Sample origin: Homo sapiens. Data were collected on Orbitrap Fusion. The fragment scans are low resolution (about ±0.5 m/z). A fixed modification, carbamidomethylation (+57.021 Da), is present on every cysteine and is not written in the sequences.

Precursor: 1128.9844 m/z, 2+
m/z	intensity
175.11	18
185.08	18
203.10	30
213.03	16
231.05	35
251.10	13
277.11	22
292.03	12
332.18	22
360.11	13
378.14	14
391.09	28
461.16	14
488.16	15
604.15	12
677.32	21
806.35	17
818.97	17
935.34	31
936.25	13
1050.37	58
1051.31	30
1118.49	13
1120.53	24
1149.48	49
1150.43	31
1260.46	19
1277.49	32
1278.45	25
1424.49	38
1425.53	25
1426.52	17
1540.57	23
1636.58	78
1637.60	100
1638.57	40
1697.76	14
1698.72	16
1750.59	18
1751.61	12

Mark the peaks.
185.08 y1 +R[Label:13C(6)15N(4)], 332.18 y2 +F, 461.16 y3 +E, 677.32 y5 +SE, 806.35 y6 +E, 935.34 y7 +E, 1050.37 y8 +D, 1149.48 y9 +V, 1277.49 y10 +Q, 1424.49 y11 +F, 1636.58 y13 +PD, 818.97 y13²⁺, 1750.59 y14 +N, 231.05 b2 +VM, 378.14 b3 +F, 1260.46 y10-NH3, 213.03 b2-H2O, 360.11 b3-H2O, 604.15 b5-NH3, 203.10 a2, 936.25 y7 isotope, 1051.31 y8 isotope, 1150.43 y9 isotope, 1278.45 y10 isotope, 1425.53 y11 isotope, 1751.61 y14 isotope

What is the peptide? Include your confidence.
VMFENPDFQVDEESEEFR[Label:13C(6)15N(4)] - 99%